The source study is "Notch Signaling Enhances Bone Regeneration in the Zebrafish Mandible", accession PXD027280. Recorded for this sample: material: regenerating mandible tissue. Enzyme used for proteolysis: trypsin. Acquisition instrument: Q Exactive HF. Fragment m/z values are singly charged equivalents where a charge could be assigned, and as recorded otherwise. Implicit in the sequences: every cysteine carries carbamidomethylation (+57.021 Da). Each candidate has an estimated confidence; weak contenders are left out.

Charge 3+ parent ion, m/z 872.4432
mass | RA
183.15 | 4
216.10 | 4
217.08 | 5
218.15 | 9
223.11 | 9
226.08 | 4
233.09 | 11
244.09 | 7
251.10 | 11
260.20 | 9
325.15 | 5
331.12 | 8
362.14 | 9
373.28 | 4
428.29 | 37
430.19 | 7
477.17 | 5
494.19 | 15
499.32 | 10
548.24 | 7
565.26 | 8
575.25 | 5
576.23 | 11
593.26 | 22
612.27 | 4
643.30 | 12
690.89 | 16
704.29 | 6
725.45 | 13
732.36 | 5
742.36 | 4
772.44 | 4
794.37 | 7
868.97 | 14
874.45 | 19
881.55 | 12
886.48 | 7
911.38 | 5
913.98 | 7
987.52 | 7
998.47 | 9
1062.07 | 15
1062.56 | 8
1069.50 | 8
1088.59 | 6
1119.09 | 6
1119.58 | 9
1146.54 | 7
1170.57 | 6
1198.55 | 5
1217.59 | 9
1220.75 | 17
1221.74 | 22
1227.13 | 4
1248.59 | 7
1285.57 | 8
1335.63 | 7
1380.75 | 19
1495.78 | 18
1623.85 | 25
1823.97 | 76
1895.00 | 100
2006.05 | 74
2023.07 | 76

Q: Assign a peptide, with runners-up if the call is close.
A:
1. YSENVQASLQDCPIERPPSALLK	99%

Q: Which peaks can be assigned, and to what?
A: 216.10 [internal EN-CO], 217.08 [internal SE], 223.11 [a2], 226.08 [internal EN-H2O], 233.09 [b2-H2O], 244.09 [internal EN], 251.10 [b2], 260.20 [y2], 331.12 [internal SEN], 362.14 [b3-H2O], 373.28 [y3], 430.19 [internal SENV], 477.17 [b4-NH3], 494.19 [b4], 565.26 [a5], 575.25 [b5-H2O], 576.23 [b5-NH3], 593.26 [b5], 690.89 [y12^2], 704.29 [b6-NH3], 725.45 [y7], 868.97 [y15^2], 881.55 [y8], 1220.75 [y11], 1380.75 [y12], 1495.78 [y13], 1623.85 [y14], 1823.97 [y16], 1895.00 [y17], 2006.05 [y18-NH3], 2023.07 [y18]

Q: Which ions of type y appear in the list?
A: y2, y3, y7, y8, y11, y12, y13, y14, y15, y16, y17 and y18.

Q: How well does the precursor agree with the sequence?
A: The m/z calculates to 872.4426, so the error is +0.6 ppm.